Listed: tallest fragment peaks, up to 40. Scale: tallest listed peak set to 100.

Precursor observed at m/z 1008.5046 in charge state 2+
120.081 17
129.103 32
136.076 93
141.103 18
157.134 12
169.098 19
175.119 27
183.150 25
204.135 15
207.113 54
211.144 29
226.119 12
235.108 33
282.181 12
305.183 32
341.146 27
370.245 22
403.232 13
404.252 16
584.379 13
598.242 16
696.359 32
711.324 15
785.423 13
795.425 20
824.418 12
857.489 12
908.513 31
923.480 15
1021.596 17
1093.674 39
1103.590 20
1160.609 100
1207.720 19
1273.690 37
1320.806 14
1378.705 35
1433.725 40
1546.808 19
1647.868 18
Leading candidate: SFYPAGDEQILVYEVTGK
Estimated probability: 90%
PTMs: none | Precursor error: +2.9 ppm | Bond coverage: 8 of 17 | Order not fixed by the main ion series: S1-F2, Y3-Q9, Y13-E14, G17-K18
What each peak is:
mz,ion
204.135,y2
305.183,y3
404.252,y4
696.359,y6
795.425,y7
908.513,y8
1021.596,y9
235.108,b2
129.103,y1-H2O
1433.725,y13-NH3
207.113,a2
226.119,internal PAG
341.146,internal PAGD
120.081,Imm-F
136.076,Imm-Y
Looks chimeric with: KGLATLC(cam)IGGGMGTALIVER/2 at m/z 1009.05, with y1 175.119, b4 370.245, y3 403.232, b6 584.379, b8 857.489, y11 1103.590, y12 1160.609, y13 1273.690, y15 1546.808, y16 1647.868

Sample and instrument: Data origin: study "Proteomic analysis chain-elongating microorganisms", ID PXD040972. Sample conditions: organism: Clostridium kluyveri-dominated enrichment culture; material: cell pellet; medium: mineral medium. Digested with trypsin. Instrument: Q Exactive; fragmentation: HCD.